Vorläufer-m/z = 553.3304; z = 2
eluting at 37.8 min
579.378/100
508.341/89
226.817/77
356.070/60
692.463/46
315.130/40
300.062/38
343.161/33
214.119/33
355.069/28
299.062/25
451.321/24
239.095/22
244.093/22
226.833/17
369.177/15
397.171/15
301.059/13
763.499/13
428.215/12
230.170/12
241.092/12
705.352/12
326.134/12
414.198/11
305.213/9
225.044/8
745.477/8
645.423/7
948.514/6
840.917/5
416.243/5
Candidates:
- VNEALAGK(tmtpro): confident, 99%
Mods: a TMTpro tag on K8 | Molecular formula: C42[13C]7H85N11[15N]2O15 | Calculated mass: 1104.6464 Da | Mass error: -0.1 ppm | Matched intensity: 55% | Cleavages seen: 6 of 7 | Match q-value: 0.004 | Protein's organism: Bdellovibrio bacteriovorus
Assigned peaks: b2 (214.119); NE internal (244.093); cleaved tag (305.213); NEA internal (315.130); b3-NH3 (326.134); b3 (343.161); b4-NH3 (397.171); b4 (414.198); NEAL internal (428.215); y1 (451.321); y2 (508.341); y3 (579.378); y4 (692.463); y5 (763.499)

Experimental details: Enzymatic digestion was performed using trypsin. The spectra were recorded on Orbitrap Fusion Lumos.